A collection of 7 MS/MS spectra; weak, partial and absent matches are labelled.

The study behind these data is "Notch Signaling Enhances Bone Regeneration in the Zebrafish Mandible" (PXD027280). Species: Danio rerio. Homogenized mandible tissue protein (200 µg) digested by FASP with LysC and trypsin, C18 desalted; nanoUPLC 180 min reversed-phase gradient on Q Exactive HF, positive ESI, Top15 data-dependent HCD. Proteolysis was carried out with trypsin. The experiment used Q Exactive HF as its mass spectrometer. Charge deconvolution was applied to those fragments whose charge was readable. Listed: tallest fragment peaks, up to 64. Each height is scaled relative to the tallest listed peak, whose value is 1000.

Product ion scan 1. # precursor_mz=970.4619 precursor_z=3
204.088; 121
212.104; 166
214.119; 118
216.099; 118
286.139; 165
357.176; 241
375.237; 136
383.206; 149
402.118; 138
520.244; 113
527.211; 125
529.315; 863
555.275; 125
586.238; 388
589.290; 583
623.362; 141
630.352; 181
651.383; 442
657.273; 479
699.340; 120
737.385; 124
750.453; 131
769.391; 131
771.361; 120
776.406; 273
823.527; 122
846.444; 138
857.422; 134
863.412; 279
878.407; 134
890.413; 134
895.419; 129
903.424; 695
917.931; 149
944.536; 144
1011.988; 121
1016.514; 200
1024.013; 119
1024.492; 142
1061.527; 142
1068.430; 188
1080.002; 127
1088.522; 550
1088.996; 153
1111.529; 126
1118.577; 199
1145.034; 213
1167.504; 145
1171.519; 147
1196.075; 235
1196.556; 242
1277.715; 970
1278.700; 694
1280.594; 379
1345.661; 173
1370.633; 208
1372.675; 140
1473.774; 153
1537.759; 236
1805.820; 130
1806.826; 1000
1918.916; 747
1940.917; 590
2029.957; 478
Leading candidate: AVADYTLEQIGDC(+57.02)TGNQEH(+57.02)VYLSLR (75%)
Peak identities: 375.237 [y(3)+], 651.383 [y(5)+], 750.453 [y(6)+], 944.536 [y(7)+], 1372.675 [y(11)+], 737.385 [y(12)++], 1805.820 [y(15)+], 903.424 [y(15)++], 1918.916 [y(16)+], 1088.522 [y(18)++], 1145.034 [y(19)++], 357.176 [b(4)+], 520.244 [b(5)+], 863.412 [b(8)+], 2029.957 [y(17)-NH3+], 1080.002 [y(18)-NH3++], 286.139 [int(VAD)]

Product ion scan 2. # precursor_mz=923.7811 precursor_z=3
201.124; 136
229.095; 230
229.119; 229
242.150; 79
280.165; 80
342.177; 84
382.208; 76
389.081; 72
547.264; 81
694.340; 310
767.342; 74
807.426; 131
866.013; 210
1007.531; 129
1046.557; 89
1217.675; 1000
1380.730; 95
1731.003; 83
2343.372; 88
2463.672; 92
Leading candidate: NNIDVFYFSC(+57.02)QYPLSLLFVEDGK at M+1 (90%)
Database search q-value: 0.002; Species: Danio rerio; Order not fixed by the main ion series: D4-Q11, P13-L14, S15-L16, V19-K23
Peak identities: 547.264 [y(5)+], 694.340 [y(6)+], 807.426 [y(7)+], 1007.531 [y(9)+], 1217.675 [y(11)+], 1380.730 [y(12)+], 229.095 [b(2)+], 342.177 [b(3)+], 201.124 [int(LS)], 229.119 [int(ID)]

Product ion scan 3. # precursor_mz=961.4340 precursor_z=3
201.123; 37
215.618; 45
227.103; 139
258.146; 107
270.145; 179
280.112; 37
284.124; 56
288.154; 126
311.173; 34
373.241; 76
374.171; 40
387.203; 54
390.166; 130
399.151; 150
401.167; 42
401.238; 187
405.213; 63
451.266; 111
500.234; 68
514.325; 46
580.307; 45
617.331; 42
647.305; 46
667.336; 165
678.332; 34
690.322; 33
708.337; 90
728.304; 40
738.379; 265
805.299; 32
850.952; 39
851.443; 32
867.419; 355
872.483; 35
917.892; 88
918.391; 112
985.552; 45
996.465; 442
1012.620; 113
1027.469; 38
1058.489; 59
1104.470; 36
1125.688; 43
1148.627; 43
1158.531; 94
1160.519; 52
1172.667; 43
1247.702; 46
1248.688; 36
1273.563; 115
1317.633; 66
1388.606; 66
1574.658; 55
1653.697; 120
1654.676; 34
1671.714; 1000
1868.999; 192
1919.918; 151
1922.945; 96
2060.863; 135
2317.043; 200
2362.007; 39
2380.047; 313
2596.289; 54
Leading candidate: SSLIIC(+57.02)FPEYPGEDNYEEASEYIR at M+1 (99%)
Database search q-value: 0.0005; Species: Danio rerio; Order not fixed by the main ion series: S1-L3, P8-E9, G12-E13, N15-Y16, Y22-R24
Peak identities: 451.266 [y(3)+], 580.307 [y(4)+], 667.336 [y(5)+], 738.379 [y(6)+], 867.419 [y(7)+], 996.465 [y(8)+], 1273.563 [y(10)+], 1388.606 [y(11)+], 1574.658 [y(13)+], 1671.714 [y(14)+], 917.892 [y(15)++], 2060.863 [y(17)+], 1104.470 [y(18)++], 288.154 [b(3)+], 401.238 [b(4)+], 514.325 [b(5)+], 1653.697 [y(14)-H2O+], 1654.676 [y(14)-NH3+], 270.145 [b(3)-H2O+], 373.241 [a(4)+], 201.123 [int(SL)], 227.103 [int(PE)], 284.124 [int(PGE)], 374.171 [int(FPE)], 387.203 [int(IIC(+57.02))], 390.166 [int(PEY)], 399.151 [int(PGED)], 918.391 [y(15)++ isotope]

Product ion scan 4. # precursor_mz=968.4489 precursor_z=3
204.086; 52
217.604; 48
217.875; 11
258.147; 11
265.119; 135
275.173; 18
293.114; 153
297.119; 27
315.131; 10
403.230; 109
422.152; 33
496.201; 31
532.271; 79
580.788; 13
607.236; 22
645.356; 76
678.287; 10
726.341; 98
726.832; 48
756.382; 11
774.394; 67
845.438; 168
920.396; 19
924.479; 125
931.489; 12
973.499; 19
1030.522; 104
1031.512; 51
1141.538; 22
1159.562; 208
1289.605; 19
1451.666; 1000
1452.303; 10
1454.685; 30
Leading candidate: QENAQAAEQNTSTVNTQSFKHADVER (35%)
Peak identities: 403.230 [y(3)+], 726.341 [y(6)+], 1031.512 [y(18)++]

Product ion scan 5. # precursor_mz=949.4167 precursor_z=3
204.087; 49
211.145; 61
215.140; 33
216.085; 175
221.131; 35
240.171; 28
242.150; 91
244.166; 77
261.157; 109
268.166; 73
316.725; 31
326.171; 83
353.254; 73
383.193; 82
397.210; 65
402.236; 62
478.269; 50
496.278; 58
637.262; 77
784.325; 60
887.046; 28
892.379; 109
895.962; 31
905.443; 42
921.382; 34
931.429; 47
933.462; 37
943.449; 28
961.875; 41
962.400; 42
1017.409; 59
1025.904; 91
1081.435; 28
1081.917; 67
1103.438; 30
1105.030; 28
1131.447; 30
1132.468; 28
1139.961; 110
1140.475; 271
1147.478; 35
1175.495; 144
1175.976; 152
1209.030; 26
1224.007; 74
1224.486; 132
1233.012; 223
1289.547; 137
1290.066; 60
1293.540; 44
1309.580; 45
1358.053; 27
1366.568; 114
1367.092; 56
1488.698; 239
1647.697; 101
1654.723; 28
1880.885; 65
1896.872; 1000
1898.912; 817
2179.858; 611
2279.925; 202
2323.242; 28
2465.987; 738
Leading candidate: IGPIDAVEQC(+57.02)DRPC(+57.02)SPEHFTC(+57.02)DNK at M+1 (99%)
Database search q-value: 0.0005; Species: Danio rerio; Order not fixed by the main ion series: C10-D11, R12-S15, P16-E17, T20-D22, N23-K24
Peak identities: 261.157 [y(2)+], 637.262 [y(5)+], 784.325 [y(6)+], 921.382 [y(7)+], 1147.478 [y(9)+], 1647.697 [y(13)+], 961.875 [y(15)++], 1025.904 [y(16)++], 2179.858 [y(17)+], 1139.961 [y(18)++], 1175.495 [y(19)++], 1233.012 [y(20)++], 1289.547 [y(21)++], 892.379 [y(22)+++], 1366.568 [y(23)++], 268.166 [b(3)+], 496.278 [b(5)+], 1017.409 [y(16)-NH3++], 1081.435 [y(17)-H2O++], 1081.917 [y(17)-NH3++], 1131.447 [y(18)-NH3++], 1224.007 [y(20)-H2O++], 1224.486 [y(20)-NH3++], 1358.053 [y(23)-NH3++], 478.269 [b(5)-H2O+], 240.171 [a(3)+], 326.171 [int(PID)], 383.193 [int(GPID)], 397.210 [int(PIDA)]

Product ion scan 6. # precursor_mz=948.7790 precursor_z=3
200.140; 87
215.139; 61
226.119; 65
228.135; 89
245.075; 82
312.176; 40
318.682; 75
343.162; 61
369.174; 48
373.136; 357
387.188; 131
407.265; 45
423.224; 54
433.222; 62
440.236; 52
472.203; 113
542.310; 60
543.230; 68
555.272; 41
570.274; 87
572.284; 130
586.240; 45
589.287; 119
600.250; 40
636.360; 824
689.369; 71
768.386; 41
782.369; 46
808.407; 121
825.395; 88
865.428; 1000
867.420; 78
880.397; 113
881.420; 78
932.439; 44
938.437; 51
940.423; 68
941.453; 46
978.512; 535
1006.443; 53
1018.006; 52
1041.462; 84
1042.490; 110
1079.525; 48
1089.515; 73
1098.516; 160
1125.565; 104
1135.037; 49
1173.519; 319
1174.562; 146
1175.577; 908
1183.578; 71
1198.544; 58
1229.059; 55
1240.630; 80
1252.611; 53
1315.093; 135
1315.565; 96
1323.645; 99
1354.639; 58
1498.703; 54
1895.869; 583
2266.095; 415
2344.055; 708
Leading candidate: TLGDIPTYGLSGNREDQEDIMDFEK at M+1 (75%)
Peak identities: 423.224 [y(3)+], 782.369 [y(6)+], 2344.055 [y(20)+], 1229.059 [y(21)++], 1315.093 [y(23)++], 215.139 [b(2)+], 387.188 [b(4)+], 1175.577 [b(12)+], 369.174 [b(4)-H2O+], 373.136 [int(EDQ)]

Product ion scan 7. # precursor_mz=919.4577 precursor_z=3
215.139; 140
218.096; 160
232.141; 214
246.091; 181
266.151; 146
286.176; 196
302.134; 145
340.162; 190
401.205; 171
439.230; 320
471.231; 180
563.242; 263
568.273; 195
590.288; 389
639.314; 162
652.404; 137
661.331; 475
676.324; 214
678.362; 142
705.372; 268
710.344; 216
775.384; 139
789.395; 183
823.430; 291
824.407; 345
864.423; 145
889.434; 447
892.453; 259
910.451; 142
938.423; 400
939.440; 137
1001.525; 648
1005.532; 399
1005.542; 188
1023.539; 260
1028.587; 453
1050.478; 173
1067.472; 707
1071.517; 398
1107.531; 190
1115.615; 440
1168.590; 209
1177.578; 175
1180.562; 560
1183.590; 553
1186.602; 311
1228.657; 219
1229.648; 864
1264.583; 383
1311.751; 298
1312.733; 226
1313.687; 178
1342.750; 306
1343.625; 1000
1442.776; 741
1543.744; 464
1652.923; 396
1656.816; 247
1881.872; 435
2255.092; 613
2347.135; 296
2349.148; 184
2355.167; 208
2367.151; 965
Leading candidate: ETAVVIFLHGLGDTGHGWADAMTSIR at M+2 (90%)
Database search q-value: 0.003; Species: Danio rerio; Order not fixed by the main ion series: E1-A3, F7-L8, H9-H16, G17-W18, A19-D20, A21-R26
Peak identities: 678.362 [y(6)+], 864.423 [y(8)+], 1107.531 [y(10)+], 1881.872 [y(18)+], 1071.517 [y(20)++], 2255.092 [y(21)+], 1177.578 [y(22)++], 302.134 [b(3)+], 401.205 [b(4)+], 661.331 [y(6)-NH3+], 775.384 [y(7)-H2O+], 1168.590 [y(22)-H2O++]